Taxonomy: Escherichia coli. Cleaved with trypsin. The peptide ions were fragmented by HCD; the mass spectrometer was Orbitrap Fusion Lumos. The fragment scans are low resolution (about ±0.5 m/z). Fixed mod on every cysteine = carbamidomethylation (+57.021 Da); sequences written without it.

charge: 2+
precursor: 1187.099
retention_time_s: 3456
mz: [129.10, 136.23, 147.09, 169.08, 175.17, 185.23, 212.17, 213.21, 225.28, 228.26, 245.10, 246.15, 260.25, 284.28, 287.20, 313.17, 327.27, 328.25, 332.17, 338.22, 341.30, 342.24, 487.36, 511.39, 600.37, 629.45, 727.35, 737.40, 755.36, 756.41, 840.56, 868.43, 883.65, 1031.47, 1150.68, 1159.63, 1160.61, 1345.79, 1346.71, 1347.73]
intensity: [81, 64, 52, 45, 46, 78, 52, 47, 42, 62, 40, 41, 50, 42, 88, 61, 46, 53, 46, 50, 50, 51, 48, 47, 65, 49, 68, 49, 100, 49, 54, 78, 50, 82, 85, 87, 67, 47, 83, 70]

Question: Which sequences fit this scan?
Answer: GNDMISHLYQPM[Oxidation]SPSVLNLIK (confidence 99%)

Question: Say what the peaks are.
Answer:
- 129.10: y1-H2O
- 136.23: imm(Y)
- 147.09: y1
- 260.25: y2
- 287.20: b3
- 487.36: y4
- 600.37: y5
- 727.35: a7
- 755.36: b7
- 756.41: b7 isotope
- 868.43: b8
- 883.65: y8
- 1031.47: b9
- 1159.63: b10
- 1160.61: b10 isotope

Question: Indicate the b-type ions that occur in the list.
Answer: b3, b7, b8, b9 and b10.

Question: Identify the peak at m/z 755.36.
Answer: Assignment for m/z 755.36: b7, i.e. the first 7 residues (GNDMISH), charge 1+.